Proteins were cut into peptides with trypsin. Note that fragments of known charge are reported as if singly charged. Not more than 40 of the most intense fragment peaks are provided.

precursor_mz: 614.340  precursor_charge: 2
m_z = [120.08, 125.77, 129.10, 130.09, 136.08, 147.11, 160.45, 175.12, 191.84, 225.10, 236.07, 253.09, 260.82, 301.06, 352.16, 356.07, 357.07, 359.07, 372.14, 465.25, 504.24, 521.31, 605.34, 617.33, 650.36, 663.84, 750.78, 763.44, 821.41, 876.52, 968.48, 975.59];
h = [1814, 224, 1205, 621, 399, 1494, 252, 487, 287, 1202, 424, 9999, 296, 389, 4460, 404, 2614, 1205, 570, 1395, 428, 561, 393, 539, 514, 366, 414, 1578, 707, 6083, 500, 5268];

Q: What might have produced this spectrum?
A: DHVIIENFIK (secure)

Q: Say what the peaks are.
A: 147.11 = y_1 +K, 521.31 = y_4 +NFI, 650.36 = y_5 +E, 763.44 = y_6 +I, 876.52 = y_7 +I, 975.59 = y_8 +V, 253.09 = b_2 +DH, 352.16 = b_3 +V, 465.25 = b_4 +I, 821.41 = b_7 +IEN, 968.48 = b_8 +F, 129.10 = y_1-18, 130.09 = y_1-17, 225.10 = a_2, 605.34 = p-18^2, 120.08 = Imm-F

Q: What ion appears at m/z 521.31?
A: m/z 521.31 is assigned as y_4, that is, the last 4 residues (NFIK), charge 1+.